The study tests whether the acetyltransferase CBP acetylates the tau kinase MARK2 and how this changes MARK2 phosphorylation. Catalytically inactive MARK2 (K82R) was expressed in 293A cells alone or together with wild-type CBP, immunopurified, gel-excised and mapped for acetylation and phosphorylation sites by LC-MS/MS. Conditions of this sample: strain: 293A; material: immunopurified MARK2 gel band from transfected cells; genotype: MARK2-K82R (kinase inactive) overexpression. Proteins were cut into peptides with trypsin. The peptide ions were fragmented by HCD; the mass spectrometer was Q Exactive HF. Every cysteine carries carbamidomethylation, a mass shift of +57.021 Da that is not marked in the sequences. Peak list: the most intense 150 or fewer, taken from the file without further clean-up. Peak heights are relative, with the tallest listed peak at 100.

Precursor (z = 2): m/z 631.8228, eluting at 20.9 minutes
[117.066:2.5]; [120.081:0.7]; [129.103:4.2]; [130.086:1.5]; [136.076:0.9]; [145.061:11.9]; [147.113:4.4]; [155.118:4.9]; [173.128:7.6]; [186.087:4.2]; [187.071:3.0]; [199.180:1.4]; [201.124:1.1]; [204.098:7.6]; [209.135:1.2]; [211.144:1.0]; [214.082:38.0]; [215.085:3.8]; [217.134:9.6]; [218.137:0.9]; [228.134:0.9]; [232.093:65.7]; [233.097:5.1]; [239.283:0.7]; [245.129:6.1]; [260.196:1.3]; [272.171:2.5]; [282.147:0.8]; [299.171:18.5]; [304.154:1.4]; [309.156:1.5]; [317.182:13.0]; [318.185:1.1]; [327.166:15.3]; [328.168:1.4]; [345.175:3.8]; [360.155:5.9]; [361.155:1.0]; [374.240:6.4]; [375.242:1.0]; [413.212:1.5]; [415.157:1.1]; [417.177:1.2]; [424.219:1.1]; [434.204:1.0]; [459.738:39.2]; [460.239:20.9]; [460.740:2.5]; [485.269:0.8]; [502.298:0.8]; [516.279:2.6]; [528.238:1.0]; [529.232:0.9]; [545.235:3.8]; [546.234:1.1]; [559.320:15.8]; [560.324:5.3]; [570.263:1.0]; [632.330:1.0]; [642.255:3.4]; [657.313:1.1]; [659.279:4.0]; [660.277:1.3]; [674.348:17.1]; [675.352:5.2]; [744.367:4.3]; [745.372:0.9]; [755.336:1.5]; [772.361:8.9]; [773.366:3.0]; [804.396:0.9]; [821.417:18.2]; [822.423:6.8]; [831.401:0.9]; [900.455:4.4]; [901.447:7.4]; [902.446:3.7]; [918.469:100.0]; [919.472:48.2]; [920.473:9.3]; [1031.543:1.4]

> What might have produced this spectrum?
1. SGSLPFDGQNLK	firm, 99%

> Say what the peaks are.
a2: 117.066
immonium F: 120.081
y1-H2O: 129.103
y1-NH3: 130.086
b2: 145.061
y1: 147.113
internal-SL-CO: 173.128
internal-GQ: 186.087
internal-SL: 201.124
a3: 204.098
internal-LP: 211.144
b3-H2O: 214.082
b3-H2O 13C: 215.085
internal-PF-CO: 217.134
internal-PF-CO 13C: 218.137
internal-NL: 228.134
b3: 232.093
b3 13C: 233.097
internal-PF: 245.129
y2: 260.196
a4: 317.182
a4 13C: 318.185
b4-H2O: 327.166
b4-H2O 13C: 328.168
b4: 345.175
internal-PFD: 360.155
internal-PFD 13C: 361.155
y3: 374.240
y3 13C: 375.242
internal-GQNL: 413.212
internal-DGQN: 415.157
internal-PFDG: 417.177
b5-H2O: 424.219
y8(2+): 459.738
y8(2+) 13C: 460.239
y8(2+) 13C2: 460.740
y4-NH3: 485.269
y4: 502.298
y9(2+): 516.279
internal-PFDGQ: 545.235
internal-PFDGQ 13C: 546.234
y5: 559.320
y5 13C: 560.324
internal-PFDGQN: 659.279
internal-PFDGQN 13C: 660.277
y6: 674.348
y6 13C: 675.352
y7-NH3: 804.396
y7: 821.417
y7 13C: 822.423
y8-H2O: 900.455
y8-NH3: 901.447
y8-NH3 13C: 902.446
y8: 918.469
y8 13C: 919.472
y8 13C2: 920.473
y9: 1031.543